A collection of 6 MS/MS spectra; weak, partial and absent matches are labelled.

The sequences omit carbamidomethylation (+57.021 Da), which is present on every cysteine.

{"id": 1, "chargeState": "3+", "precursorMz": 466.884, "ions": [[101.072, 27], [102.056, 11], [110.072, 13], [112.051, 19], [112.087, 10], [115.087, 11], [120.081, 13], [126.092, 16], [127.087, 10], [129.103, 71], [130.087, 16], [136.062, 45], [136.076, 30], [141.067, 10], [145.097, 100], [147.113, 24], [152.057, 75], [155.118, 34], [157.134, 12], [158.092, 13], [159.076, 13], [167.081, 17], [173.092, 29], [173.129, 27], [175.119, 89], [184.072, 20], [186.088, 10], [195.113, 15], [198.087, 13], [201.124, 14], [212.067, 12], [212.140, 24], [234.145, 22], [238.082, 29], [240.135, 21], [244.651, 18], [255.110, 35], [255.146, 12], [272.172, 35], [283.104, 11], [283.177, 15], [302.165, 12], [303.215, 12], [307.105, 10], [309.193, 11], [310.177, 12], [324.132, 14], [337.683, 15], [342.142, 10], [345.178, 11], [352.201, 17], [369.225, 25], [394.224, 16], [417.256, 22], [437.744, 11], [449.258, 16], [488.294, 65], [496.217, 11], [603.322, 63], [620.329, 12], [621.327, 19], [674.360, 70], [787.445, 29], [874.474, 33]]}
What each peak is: y1+ (175.12), y2+ (303.22), y3+ (417.26), y4+ (488.29), y4++ (244.65), y5+ (603.32), y5++ (302.17), y6+ (674.36), y6++ (337.68), y7+ (787.45), y7++ (394.22), y8+ (874.47), y8++ (437.74), b2+ (173.09), y1-NH3+ (158.09), a2+ (145.10), R-NH3 immonium (112.09)
Candidate: TAS[Phospho]NASLADANKR - 95%
Elemental formula: C52H92N19O24P
Theoretical neutral mass: 1397.6300 Da
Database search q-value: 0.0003
Neutral mass: 1397.630 Da

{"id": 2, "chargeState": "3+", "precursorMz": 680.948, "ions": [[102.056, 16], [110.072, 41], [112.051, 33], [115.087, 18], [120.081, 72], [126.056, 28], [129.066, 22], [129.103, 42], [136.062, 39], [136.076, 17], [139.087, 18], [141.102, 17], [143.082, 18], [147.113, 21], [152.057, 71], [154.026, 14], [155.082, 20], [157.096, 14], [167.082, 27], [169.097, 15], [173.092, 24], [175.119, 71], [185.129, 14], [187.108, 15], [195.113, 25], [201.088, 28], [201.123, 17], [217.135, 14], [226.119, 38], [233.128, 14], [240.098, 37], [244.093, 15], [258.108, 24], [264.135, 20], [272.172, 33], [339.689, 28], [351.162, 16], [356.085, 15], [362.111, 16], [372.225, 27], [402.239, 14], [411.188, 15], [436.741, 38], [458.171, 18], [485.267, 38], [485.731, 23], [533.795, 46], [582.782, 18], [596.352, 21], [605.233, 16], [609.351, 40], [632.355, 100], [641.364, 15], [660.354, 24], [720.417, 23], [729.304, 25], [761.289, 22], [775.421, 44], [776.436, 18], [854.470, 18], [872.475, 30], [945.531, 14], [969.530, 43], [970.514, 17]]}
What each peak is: y1+ (175.12), y5+ (609.35), y8++ (485.73), y10++ (582.78), b3+ (356.09), y6-H3PO4++ (339.69), y7-H3PO4+ (775.42), y8-H3PO4+ (872.48), y8-H3PO4++ (436.74), y9-H3PO4+ (969.53), y9-H3PO4++ (485.27), y10-H3PO4++ (533.80), b3-H3PO4+ (258.11), int(GAD) (244.09), int(PPS[Phospho]) (362.11), H immonium (110.07), F immonium (120.08)
Candidate: S[Phospho]STMGADFPPPPS[Phospho]PHSLR - 40% or SS[Phospho]TMGADFPPPPS[Phospho]PHSLR - 30% or SST[Phospho]MGADFPPPPS[Phospho]PHSLR - 20%
Neutral mass: 2039.822 Da

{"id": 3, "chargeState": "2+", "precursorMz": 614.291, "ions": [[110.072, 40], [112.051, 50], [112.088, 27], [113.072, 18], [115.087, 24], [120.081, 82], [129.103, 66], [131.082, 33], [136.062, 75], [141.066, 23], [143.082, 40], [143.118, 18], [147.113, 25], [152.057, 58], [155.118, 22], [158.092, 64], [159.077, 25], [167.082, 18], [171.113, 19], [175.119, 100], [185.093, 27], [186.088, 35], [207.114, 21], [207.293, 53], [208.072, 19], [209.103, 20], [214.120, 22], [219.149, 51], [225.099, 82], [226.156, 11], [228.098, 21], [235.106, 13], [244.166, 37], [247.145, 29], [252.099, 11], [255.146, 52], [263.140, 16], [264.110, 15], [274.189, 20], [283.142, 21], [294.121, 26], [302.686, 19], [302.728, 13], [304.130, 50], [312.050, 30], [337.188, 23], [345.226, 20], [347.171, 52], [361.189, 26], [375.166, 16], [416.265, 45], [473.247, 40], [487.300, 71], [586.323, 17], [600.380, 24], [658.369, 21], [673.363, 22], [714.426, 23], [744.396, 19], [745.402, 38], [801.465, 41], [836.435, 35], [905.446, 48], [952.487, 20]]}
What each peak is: y1+ (175.12), y2+ (274.19), y3+ (345.23), y4+ (416.27), y5+ (487.30), y6+ (600.38), y7+ (714.43), y8+ (801.47), b2+ (159.08), y1-NH3+ (158.09), b2-H2O+ (141.07), b3-H3PO4+ (228.10), a2+ (131.08), int(AAA) (214.12), R-NH3 immonium (112.09)
Candidate: SAS[Phospho]TSNLAAAVR - 75% or SAST[Phospho]SNLAAAVR - 15% or S[Phospho]ASTSNLAAAVR - 10%
Neutral mass: 1226.567 Da

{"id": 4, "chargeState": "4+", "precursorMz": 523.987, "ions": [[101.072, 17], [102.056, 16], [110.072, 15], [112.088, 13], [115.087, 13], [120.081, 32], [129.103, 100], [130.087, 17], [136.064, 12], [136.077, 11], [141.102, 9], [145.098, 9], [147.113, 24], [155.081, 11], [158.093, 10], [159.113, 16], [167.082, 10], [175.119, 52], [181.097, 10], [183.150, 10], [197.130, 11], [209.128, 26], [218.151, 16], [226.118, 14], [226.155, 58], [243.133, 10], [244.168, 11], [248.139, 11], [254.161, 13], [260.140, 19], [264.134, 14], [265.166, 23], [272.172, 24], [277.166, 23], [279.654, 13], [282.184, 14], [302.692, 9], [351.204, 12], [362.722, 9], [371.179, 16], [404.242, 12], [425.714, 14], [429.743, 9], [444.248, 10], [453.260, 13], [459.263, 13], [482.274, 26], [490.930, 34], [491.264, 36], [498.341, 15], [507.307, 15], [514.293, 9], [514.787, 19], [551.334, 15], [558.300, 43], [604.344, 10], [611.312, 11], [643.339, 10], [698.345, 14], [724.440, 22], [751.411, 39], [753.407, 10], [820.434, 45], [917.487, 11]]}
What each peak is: y1+ (147.11), y2+ (218.15), y4+ (444.25), b2+ (254.16), b4+ (482.27), b5+ (611.31), b6+ (698.35), y1-H2O+ (129.10), y1-NH3+ (130.09), b3-H2O++ (175.12), Q immonium (101.07), E immonium (102.06), R-NH3 immonium (112.09)
Candidate: RPLDESSS[Phospho]PSRNDQPEAK - 60% or RPLDESS[Phospho]SPSRNDQPEAK - 20% or RPLDESSSPS[Phospho]RNDQPEAK - 5%
Neutral mass: 2091.919 Da

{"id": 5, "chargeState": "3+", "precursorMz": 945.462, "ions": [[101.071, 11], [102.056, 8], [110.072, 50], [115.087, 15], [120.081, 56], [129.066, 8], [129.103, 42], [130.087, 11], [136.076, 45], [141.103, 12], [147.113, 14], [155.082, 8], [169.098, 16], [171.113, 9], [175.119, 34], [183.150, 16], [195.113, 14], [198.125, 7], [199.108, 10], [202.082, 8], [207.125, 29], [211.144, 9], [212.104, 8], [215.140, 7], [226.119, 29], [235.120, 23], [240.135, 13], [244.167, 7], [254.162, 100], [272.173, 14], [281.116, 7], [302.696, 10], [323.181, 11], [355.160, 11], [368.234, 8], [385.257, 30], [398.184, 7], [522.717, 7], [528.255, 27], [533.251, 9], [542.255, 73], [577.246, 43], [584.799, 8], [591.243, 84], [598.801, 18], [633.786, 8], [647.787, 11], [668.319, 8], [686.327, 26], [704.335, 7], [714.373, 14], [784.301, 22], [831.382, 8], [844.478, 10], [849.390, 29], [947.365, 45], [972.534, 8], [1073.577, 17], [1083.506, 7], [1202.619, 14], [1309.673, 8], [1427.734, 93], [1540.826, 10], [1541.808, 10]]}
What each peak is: y1+ (175.12), y3+ (385.26), y7+ (844.48), y8+ (972.53), y9+ (1073.58), y10+ (1202.62), y12+ (1427.73), y12++ (714.37), y13+ (1540.83), b2+ (254.16), b6+ (784.30), b7+ (947.37), b8++ (522.72), b9++ (591.24), b10++ (647.79), b11++ (704.34), y3-NH3+ (368.23), b3-H3PO4+ (323.18), b3-H2O++ (202.08), b6-H3PO4+ (686.33), b7-H3PO4+ (849.39), b9-H3PO4+ (1083.51), b9-H3PO4++ (542.26), b10-H3PO4++ (598.80), b11-H3PO4+ (1309.67), int(IP-CO) (183.15), int(PQ-CO) (198.13), int(PH-CO) (207.13), int(IP) (211.14), int(PQ) (226.12), int(PH) (235.12), int(PQE) (355.16), int(YPH) (398.18), Q immonium (101.07), E immonium (102.06), H immonium (110.07), F immonium (120.08), Y immonium (136.08)
Candidate: RPS[Phospho]FTDYPHIIPQETQSMQIPLR - 75% or RPSFT[Phospho]DYPHIIPQETQSMQIPLR - 25%
Neutral mass: 2833.364 Da

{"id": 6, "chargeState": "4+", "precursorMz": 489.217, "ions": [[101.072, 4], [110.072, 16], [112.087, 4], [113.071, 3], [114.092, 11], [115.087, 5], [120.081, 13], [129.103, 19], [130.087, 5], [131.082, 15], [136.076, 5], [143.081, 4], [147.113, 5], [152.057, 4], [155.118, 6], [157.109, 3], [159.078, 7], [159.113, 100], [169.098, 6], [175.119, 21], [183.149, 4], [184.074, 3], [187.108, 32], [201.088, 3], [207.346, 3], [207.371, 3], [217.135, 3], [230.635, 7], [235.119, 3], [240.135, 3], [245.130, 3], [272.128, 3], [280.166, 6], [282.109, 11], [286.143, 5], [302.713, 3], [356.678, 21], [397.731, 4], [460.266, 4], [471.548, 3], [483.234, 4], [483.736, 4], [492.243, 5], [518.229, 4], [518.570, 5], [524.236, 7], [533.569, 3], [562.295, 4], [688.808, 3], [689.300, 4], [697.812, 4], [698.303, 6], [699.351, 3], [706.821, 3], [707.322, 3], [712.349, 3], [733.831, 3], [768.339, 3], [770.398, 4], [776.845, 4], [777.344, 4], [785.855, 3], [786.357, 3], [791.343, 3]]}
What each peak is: y1+ (175.12), y3+ (460.27), y3++ (230.64), y5+ (712.35), y5++ (356.68), y7++ (492.24), b2+ (187.11), y1-H2O+ (157.11), y7-H2O++ (483.23), y12-H3PO4++ (706.82), y14-H3PO4++ (785.86), b2-H2O+ (169.10), a2+ (159.11), int(SA-CO) (131.08), int(SA) (159.08), H immonium (110.07), R-NH3 immonium (112.09), y7-H2O++ 13C (483.74), y12-H3PO4++ 13C (707.32), y14-H3PO4++ 13C (786.36)
Candidate: SVVSAS[Phospho]SASDRDHDRER - 45% or SVVSASS[Phospho]ASDRDHDRER - 35% or SVVSASSAS[Phospho]DRDHDRER - 10% or SVVS[Phospho]ASSASDRDHDRER - 10%
Neutral mass: 1952.839 Da

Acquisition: The sample comes from Neurospora crassa. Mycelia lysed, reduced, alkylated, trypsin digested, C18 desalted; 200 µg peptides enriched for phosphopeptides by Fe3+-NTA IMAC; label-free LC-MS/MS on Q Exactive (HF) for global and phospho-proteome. The enzyme used for digestion was trypsin.